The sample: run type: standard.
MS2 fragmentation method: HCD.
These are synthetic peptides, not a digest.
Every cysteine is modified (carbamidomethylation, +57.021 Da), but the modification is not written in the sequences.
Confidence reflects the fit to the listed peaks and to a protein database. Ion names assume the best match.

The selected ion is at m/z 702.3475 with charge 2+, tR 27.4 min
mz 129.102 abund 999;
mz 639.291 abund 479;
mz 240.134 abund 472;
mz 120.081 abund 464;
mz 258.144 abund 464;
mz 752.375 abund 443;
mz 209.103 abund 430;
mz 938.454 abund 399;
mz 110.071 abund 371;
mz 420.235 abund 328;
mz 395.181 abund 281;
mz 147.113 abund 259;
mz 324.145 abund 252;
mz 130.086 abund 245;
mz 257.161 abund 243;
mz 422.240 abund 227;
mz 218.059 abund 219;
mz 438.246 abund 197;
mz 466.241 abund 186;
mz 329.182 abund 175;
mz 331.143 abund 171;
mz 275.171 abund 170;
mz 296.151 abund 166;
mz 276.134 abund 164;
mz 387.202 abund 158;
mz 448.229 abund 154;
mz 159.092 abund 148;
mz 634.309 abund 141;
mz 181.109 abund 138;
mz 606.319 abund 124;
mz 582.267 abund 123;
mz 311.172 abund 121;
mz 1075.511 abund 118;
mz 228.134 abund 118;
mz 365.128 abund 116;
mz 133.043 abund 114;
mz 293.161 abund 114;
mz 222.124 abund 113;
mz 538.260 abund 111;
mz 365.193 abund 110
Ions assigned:
147.113  y1 +K
275.171  y2 +Q
422.240  y3 +F
582.267  y4 +C
639.291  y5 +G
752.375  y6 +L
938.454  y7 +W
1075.511  y8 +H
538.260  y8++
258.144  b2 +EK
329.182  b3 +A
466.241  b4 +H
129.102  y1-H2O
130.086  y1-NH3
257.161  y2-H2O
240.134  b2-H2O
311.172  b3-H2O
448.229  b4-H2O
634.309  b5-H2O
438.246  a4
181.109  AH-CO internal
209.103  AH internal
218.059  GC internal
276.134  FQ internal
296.151  HW-CO internal
324.145  HW internal
331.143  LGC internal
365.128  GCF internal
395.181  AHW internal
110.071  imm(H)
120.081  imm(F)
133.043  imm(C(cam))
159.092  imm(W)
Call: EKAHWLGCFQK [0.99]
Formula: C64H94N18O16S | Calculated mass: 1402.6816 Da | Mass error: -0.8 ppm | Bonds covered: 9 of 10